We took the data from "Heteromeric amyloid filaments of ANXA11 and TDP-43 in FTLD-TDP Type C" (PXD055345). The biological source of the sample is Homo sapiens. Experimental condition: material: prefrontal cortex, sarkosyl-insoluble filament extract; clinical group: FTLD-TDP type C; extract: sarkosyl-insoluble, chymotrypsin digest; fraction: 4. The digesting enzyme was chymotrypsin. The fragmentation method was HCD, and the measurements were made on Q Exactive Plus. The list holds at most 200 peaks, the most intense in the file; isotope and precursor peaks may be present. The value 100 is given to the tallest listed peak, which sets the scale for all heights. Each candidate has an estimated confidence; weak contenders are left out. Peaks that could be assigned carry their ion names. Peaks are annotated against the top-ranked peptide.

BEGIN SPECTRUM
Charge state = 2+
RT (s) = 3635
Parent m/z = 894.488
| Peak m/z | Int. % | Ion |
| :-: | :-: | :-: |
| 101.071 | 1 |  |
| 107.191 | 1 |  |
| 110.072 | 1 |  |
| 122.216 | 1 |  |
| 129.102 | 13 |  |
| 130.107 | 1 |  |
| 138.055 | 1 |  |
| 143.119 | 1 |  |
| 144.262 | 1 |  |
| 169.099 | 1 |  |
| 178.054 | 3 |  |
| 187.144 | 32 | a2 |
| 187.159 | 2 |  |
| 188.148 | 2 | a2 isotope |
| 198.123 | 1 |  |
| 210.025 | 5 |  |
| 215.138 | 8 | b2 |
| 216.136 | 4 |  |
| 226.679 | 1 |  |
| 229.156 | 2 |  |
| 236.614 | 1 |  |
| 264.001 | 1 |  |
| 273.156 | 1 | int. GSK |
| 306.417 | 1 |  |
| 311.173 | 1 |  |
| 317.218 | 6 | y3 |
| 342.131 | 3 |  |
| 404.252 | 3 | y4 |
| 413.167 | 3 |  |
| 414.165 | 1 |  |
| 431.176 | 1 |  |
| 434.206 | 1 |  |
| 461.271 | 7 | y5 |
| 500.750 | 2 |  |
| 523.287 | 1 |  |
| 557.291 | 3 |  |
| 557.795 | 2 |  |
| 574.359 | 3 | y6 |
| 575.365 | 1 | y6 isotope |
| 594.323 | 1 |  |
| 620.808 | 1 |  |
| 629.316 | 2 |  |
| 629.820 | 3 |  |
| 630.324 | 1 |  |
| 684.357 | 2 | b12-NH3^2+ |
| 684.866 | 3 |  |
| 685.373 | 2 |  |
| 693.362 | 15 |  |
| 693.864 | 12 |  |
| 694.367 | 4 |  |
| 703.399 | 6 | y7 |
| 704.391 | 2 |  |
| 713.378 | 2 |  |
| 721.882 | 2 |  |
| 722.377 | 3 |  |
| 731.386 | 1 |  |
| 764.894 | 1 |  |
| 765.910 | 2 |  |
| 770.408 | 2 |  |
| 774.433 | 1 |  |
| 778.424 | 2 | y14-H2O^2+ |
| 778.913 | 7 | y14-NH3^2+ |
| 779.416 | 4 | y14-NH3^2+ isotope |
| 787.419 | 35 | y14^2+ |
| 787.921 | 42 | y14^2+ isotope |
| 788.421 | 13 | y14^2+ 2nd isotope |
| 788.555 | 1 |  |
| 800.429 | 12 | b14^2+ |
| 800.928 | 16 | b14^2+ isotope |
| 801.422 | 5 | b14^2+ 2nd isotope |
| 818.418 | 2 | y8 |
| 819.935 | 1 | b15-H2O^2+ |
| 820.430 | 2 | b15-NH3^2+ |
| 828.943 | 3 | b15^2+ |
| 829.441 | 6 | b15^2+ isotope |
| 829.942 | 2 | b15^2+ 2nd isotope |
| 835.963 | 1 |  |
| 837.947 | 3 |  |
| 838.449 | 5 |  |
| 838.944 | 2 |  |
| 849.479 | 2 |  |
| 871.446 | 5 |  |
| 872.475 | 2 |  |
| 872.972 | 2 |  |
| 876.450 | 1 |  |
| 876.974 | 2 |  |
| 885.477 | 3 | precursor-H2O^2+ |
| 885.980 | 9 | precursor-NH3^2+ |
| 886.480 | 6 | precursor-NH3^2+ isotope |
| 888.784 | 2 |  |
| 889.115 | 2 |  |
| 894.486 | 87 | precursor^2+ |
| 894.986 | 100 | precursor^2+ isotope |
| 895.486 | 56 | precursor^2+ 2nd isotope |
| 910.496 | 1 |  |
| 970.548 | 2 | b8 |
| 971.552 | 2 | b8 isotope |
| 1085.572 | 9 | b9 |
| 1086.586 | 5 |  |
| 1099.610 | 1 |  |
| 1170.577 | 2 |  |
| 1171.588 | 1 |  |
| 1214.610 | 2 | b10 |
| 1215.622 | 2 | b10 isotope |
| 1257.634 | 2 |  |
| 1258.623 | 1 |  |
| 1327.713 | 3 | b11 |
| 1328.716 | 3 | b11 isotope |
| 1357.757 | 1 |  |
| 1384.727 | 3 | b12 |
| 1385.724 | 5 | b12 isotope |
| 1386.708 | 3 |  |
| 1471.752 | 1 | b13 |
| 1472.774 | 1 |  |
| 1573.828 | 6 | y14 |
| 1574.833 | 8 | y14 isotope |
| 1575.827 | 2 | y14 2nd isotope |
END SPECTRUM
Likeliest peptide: TIPTC(cam)RKLDELGSKGL, near certain, 99%
Mods: carbamidomethylation on C5; Elemental formula: C76H134N22O25S; Calculated mass: 1786.9611 Da; Share of listed intensity explained: 75%; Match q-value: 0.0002; Protein's organism: Homo sapiens; Order not fixed by the main ion series: T1-I2, P3-L8